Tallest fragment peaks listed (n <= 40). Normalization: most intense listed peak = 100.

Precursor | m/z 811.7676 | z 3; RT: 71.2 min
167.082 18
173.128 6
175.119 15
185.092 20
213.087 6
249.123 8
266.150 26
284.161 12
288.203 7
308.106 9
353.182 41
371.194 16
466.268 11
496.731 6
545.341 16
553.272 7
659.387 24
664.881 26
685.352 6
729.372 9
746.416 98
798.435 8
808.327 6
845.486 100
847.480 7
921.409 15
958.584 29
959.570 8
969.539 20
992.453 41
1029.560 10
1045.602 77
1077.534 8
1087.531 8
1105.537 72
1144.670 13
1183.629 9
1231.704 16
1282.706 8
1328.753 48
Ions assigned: 175.119 -> y1 +R; 288.203 -> y2 +I; 545.341 -> y5 +GSL; 659.387 -> y6 +N; 746.416 -> y7 +S; 845.486 -> y8 +V; 1045.602 -> y10 +SI; 1144.670 -> y11 +V; 1231.704 -> y12 +S; 1328.753 -> y13 +P; 664.881 -> y13^2; 308.106 -> b2 +FC(cam); 808.327 -> b5 +K(gg)EE; 921.409 -> b6 +L; 992.453 -> b7 +A; 496.731 -> b7^2; 1105.537 -> b8 +L; 553.272 -> b8^2; 1087.531 -> b8-18; 167.082 -> int. PS-18; 185.092 -> int. PS; 266.150 -> int. PSV-18; 284.161 -> int. PSV; 371.194 -> int. PSVS
Matches:
  FC(cam)K(gg)EELALPSVSIVSNGSLIR 0.99
Error: +3.1 ppm
Share of listed intensity explained: 78%
Cleavages seen: 14 of 20
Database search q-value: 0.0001
From protein: S-adenosylmethionine-dependent nucleotide dehydratase RSAD2 (Rsad2, Q8CBB9)
Organism: Mus musculus
Order not shown by the fragments: F1-C2, K3-E5, S12-I13, G17-L19

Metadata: Derived from Mus musculus. Recorded for this sample: material: macrophages; treatment: lipopolysaccharide; extract: K-ε-GG ubiquitin remnant peptide enrichment. Digestion enzyme: trypsin. The instrument in this experiment was Q Exactive; ions were fragmented by HCD.